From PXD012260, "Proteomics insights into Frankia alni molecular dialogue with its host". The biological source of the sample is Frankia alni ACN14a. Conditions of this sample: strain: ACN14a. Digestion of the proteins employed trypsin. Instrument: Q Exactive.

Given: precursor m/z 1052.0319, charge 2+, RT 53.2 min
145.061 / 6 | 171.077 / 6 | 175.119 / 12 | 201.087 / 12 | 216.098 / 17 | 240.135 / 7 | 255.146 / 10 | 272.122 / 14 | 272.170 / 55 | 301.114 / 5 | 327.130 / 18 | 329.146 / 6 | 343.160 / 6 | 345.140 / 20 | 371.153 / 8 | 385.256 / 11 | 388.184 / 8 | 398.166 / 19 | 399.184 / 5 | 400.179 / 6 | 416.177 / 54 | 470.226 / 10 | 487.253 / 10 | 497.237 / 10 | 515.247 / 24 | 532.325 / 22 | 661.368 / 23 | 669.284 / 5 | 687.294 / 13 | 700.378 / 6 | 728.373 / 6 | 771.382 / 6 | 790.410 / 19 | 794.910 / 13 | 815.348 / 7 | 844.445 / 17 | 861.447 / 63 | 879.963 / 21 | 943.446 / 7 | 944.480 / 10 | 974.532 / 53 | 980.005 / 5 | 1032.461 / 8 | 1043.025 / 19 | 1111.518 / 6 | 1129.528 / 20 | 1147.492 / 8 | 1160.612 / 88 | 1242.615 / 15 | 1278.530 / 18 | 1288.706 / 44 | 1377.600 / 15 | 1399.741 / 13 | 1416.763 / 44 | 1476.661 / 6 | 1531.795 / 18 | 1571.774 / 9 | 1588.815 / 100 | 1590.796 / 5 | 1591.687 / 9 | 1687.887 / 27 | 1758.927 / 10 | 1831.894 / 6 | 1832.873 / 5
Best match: SGAEAVGDQKWIAEEFIPR 99%
Elemental formula: C94H143N25O30 | Theoretical neutral mass: 2102.0433 Da | Error: +2.8 ppm | Share of listed intensity explained: 89% | Bonds covered: 17 of 18 | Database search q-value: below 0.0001 | Protein: Malate dehydrogenase (mdh, Q0RE66) | Organism: Frankia alni | Neutral mass: 2102.049 Da | Residues whose order the peaks leave open: S1-G2
Peaks accounted for:
| m/z | ion |
|---|---|
| 145.061 | b2 |
| 175.119 | y1 |
| 201.087 | int. AE |
| 216.098 | b3 |
| 255.146 | y2-17 |
| 272.122 | int. AEA |
| 272.170 | y2 |
| 301.114 | int. GDQ |
| 327.130 | b4-18 |
| 329.146 | int. GAEA |
| 343.160 | int. AVGD |
| 345.140 | b4 |
| 385.256 | y3 |
| 388.184 | a5 |
| 398.166 | b5-18 |
| 416.177 | b5 |
| 487.253 | a6 |
| 497.237 | b6-18 |
| 515.247 | b6 |
| 532.325 | y4 |
| 661.368 | y5 |
| 669.284 | b8-18 |
| 687.294 | b8 |
| 700.378 | y11-17(2+) |
| 790.410 | y6 |
| 794.910 | y13(2+) |
| 815.348 | b9 |
| 844.445 | y14(2+) |
| 861.447 | y7 |
| 879.963 | y15(2+) |
| 943.446 | b10 |
| 944.480 | y16(2+) |
| 974.532 | y8 |
| 980.005 | y17(2+) |
| 1043.025 | parent-18(2+) |
| 1111.518 | b11-18 |
| 1129.528 | b11 |
| 1160.612 | y9 |
| 1242.615 | b12 |
| 1288.706 | y10 |
| 1399.741 | y11-17 |
| 1416.763 | y11 |
| 1531.795 | y12 |
| 1571.774 | y13-17 |
| 1588.815 | y13 |
| 1687.887 | y14 |
| 1758.927 | y15 |
| 1831.894 | b17 |